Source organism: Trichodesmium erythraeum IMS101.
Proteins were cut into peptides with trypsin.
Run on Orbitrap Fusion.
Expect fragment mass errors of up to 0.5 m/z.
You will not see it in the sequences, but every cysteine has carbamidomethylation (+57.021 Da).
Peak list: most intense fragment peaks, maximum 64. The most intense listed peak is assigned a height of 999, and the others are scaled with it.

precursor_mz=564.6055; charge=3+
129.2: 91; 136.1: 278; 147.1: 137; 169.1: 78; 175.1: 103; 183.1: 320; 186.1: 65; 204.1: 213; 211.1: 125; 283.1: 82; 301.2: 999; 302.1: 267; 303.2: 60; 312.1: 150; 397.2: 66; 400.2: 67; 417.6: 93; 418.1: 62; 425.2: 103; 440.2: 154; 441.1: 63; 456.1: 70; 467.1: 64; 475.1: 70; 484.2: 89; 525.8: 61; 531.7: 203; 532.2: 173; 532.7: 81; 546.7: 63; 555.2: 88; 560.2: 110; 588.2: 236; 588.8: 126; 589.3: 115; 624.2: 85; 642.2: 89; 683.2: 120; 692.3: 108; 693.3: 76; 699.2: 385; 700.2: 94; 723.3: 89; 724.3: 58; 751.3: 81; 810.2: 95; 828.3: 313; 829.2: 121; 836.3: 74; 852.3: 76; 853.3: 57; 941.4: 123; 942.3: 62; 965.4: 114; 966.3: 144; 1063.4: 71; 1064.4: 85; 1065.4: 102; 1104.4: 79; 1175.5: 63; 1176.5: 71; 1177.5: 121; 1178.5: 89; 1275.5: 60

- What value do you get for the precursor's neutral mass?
  First m/z − 1.00728, then × 3: 1690.795 Da.

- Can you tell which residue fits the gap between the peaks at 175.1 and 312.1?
  Taking the difference yields 137.0, in agreement with histidine (H), residue mass 137.1.

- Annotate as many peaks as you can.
  y1 +R 175.1, y2 +H 312.1, y3 +Q 440.2, y4 +D 555.2, y5 +S 642.2, y6 +G 699.2, y7 +E 828.3, y8 +L 941.4, y9 +Y 1104.4, b4 475.1, b5 +I 588.2, b6 +Y 751.3, b9²⁺ +LEG 525.8, y5-H2O 624.2, y7-H2O 810.2, a6 723.3, a5 or b10-H2O²⁺ 560.2, immonium Y 136.1, y3 iso1 441.1, y6 iso1 700.2, y7 iso1 829.2, y8 iso1 942.3

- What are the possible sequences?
  YPVDIYLEGSDQHR, probability 99%

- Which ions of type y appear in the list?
  y1, y2, y3, y4, y5, y6, y7, y8 and y9.

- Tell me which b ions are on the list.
  b4, b5, b6 and b9.

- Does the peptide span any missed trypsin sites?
  Missed sites: 0.

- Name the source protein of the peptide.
  Isoleucine--tRNA ligase (ileS, Q10YK7), residues 564 to 577.